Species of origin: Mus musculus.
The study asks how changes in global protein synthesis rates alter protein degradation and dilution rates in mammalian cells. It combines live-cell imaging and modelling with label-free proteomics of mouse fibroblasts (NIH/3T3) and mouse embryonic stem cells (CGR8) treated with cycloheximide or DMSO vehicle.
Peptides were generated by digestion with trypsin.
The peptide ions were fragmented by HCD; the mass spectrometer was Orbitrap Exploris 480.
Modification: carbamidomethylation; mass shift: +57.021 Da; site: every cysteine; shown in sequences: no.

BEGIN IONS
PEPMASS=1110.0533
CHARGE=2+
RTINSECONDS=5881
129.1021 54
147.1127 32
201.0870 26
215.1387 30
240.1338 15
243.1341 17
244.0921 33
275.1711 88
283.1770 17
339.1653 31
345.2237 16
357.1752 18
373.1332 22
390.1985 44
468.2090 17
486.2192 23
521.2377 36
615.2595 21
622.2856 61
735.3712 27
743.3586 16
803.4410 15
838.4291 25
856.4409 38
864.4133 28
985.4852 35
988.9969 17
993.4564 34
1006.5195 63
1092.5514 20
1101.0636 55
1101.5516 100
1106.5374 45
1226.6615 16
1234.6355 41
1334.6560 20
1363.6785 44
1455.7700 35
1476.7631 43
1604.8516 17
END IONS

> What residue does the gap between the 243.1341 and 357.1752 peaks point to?
Difference 114.0411, in line with asparagine (N) (residue mass 114.0429).

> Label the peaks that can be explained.
mz,ion
1101.5516,p-NH3 2+
275.1711,y(3)
622.2856,y(6)
1101.0636,p-H2O 2+
129.1021,y(1)-H2O
1106.5374,y(10)
1363.6785,y(12)
390.1985,y(4)
1476.7631,y(13)
1234.6355,y(11)
856.4409,b(7)
521.2377,y(5)
985.4852,b(8)
993.4564,y(9)
244.0921,internal NE
147.1127,y(1)
339.1653,b(3)-H2O
215.1387,a(2)
864.4133,y(8)
735.3712,y(7)
838.4291,b(7)-H2O
486.2192,b(4)
373.1332,internal NEE
615.2595,b(5)
357.1752,b(3)
988.9969,y(17) 2+
1604.8516,y(14)
468.2090,b(4)-H2O
243.1341,b(2)
743.3586,b(6)
1226.6615,b(10)

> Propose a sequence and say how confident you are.
ELNEEKLEKLEEITMDGAK
Reliability: high
Other candidates: n/a

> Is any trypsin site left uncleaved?
Yes: after K6 and K9 (2 in all).

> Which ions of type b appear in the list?
b2, b3, b4, b5, b6, b7, b8 and b10.

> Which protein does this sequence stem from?
Nucleolar protein 56 (Nop56, Q9D6Z1), residues 222 to 240.

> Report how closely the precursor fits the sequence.
The computed m/z is 1110.0592; the error is therefore -5.3 ppm.